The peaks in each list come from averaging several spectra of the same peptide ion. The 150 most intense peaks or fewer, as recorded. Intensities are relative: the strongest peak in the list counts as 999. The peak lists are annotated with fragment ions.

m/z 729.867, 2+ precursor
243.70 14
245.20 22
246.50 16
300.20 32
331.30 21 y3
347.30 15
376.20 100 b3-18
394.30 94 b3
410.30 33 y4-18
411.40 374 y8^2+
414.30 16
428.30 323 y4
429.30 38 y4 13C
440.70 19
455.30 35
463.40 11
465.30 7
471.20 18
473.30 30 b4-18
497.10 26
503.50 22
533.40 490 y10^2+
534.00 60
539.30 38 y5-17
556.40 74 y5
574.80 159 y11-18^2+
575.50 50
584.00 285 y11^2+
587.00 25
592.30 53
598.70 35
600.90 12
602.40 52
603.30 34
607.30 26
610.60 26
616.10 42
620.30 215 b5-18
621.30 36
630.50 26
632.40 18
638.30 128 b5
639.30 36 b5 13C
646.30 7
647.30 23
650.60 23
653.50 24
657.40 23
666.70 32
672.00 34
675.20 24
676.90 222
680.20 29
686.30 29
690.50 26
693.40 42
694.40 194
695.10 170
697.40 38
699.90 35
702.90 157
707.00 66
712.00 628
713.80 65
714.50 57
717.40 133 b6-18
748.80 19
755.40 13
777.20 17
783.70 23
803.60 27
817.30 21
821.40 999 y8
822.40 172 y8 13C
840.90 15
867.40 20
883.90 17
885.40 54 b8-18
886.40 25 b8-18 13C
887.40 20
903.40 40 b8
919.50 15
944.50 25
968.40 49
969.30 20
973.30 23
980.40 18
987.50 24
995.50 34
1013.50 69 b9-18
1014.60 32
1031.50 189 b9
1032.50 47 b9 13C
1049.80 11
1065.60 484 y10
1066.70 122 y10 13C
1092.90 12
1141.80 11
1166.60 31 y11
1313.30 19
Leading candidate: EYTPFPPAQPPSK
P(correct): 0.99
PTMs: none | Formula: C69H99N15O20 | Intensity explained: 60% | Species: Schizosaccharomyces pombe | Residues whose order the peaks leave open: E1-Y2, P4-F5, P6-A8, P11-K13

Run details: organism=Schizosaccharomyces pombe. Fragmentation | CID. Fragments were measured at unit resolution, so match them within 0.5 m/z.